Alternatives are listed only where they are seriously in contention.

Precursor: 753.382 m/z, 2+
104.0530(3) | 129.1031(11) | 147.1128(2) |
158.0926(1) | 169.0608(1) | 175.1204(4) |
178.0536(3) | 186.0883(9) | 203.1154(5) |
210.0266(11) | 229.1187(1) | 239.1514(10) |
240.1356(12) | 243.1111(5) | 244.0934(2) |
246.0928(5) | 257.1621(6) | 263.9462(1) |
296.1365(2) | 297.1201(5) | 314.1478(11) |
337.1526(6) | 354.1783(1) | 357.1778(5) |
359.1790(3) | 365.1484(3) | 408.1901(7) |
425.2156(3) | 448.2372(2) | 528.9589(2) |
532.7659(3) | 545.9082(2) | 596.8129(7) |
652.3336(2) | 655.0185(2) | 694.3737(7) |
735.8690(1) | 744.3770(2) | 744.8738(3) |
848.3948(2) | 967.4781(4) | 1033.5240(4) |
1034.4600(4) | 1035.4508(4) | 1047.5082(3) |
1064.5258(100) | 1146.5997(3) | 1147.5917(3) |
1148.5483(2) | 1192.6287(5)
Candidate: ANQKPGTDFVC(+57.02)IR
Estimated confidence: very strong, 99%
Modifications: carbamidomethylation on C11
Formula: C64H104N20O20S
Theoretical neutral mass: 1504.7456 Da
Backbone bonds with an ion: 7 of 12
Residues the ladder does not order: A1-N2, G6-D8, F9-V10, C11-I12
What each peak is:
| m/z | ion |
|---|---|
| 175.12 | y1 |
| 448.24 | y3 |
| 694.37 | y5 |
| 967.48 | y8 |
| 1064.53 | y9 |
| 532.77 | y9(2+) |
| 1192.63 | y10 |
| 596.81 | y10(2+) |
| 186.09 | b2 |
| 314.15 | b3 |
| 1047.51 | y9-NH3 |
| 652.33 | y11-NH3(2+) |
| 169.06 | b2-NH3 |
| 296.14 | b3-H2O |
| 297.12 | b3-NH3 |
| 425.22 | b4-NH3 |
| 158.09 | a2 |
| 744.38 | p-H2O(2+) |
| 744.87 | p-NH3(2+) |
| 243.11 | NQ internal |
| 257.16 | QK internal |
Apparently also in the isolation window: GGMILTNDEDLAKK, charge 2, m/z 752.89; its peaks: y1 147.11, b3 246.09, b4 359.18, y9 1033.52, y10 1146.60

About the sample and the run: Digestion of the proteins employed trypsin. Source instrument: Q Exactive.